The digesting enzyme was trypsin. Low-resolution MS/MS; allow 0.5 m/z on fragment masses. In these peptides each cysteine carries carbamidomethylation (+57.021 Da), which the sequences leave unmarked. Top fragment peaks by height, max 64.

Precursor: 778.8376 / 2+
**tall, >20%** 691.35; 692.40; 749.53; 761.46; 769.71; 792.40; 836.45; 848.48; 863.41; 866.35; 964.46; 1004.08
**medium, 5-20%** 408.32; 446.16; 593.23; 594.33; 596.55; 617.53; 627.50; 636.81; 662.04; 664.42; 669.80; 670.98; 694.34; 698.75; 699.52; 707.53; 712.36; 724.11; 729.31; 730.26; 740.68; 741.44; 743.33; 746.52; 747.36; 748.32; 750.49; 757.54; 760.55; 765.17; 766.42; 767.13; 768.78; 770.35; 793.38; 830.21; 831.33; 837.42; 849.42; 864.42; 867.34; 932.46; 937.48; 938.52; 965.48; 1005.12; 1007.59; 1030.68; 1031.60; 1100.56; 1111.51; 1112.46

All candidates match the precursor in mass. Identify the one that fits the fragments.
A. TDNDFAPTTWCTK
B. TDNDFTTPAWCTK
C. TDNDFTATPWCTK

C, that is, TDNDFTATPWCTK. Matched ions (b and y): 9 for A, 9 for B and 13 for C.

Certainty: almost certain, 99%
Peak labels:
- y3+, 408.32
- y5+, 691.35
- y6+, 792.40
- y7+, 863.41
- y8+, 964.46
- y9+, 1111.51
- b4+, 446.16
- b5+, 593.23
- b6+, 694.34
- b7+, 765.17
- b8+, 866.35
- b7-H2O+, 747.36
- precursor-H2O++, 769.71
- y5+ M+1, 692.40
- y6+ M+1, 793.38
- y7+ M+1, 864.42
- b8+ M+1, 867.34
- y8+ M+1, 965.48
- y9+ M+1, 1112.46